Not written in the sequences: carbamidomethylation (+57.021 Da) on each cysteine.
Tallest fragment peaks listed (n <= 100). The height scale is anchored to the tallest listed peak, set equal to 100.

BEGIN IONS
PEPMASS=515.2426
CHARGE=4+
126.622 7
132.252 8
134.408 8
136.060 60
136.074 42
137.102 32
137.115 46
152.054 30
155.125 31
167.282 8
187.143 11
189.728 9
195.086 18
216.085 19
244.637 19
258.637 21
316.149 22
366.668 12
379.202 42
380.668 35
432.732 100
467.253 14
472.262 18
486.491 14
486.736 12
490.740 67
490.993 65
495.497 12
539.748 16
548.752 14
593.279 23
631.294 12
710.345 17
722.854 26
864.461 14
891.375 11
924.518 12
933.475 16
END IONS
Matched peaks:
m/z 155.13: y1 +K(+8)
m/z 472.26: y4 +PGY
m/z 864.46: y7 +PR(+10)E
m/z 432.73: y7^2
m/z 195.09: b2 +HG
m/z 379.20: b4 +LA
m/z 258.64: b5^2 +H
m/z 631.29: b6 +D
m/z 316.15: b6^2
m/z 380.67: b7^2 +E
m/z 891.38: b8 +M
m/z 137.12: y1-H2O
m/z 933.48: y8-H3PO4
m/z 467.25: y8-H3PO4^2
m/z 722.85: y12-H3PO4^2
m/z 548.75: b10-H3PO4^2
m/z 490.74: p-H3PO4^4
m/z 710.35: internal PR(+10)EPGY
m/z 136.07: imm(Y)
m/z 490.99: p-H3PO4^4 isotope
Putative peptide: HGLAHDEMK(+8)S(ph)PR(+10)EPGYK(+8)
P(correct): 99%
Modifications: a heavy SILAC label on K9, phosphorylation on S10, a heavy SILAC label on R12 and a heavy SILAC label on K17
Error: +0.6 ppm
Bonds covered: 9 of 16
From protein: Thyroid hormone receptor-associated protein 3 (THRAP3, Q9Y2W1)
Location: 689-705
Taxon: Homo sapiens
Precursor neutral mass: 2056.941 Da
Order not fixed by the main ion series: H1-G2, L3-A4, K9-S10, P11-E13, P14-Y16

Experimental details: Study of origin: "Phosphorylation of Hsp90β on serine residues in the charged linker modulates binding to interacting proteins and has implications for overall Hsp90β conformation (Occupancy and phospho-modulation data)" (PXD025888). Species sampled: Homo sapiens. Acquisition instrument: Orbitrap Fusion.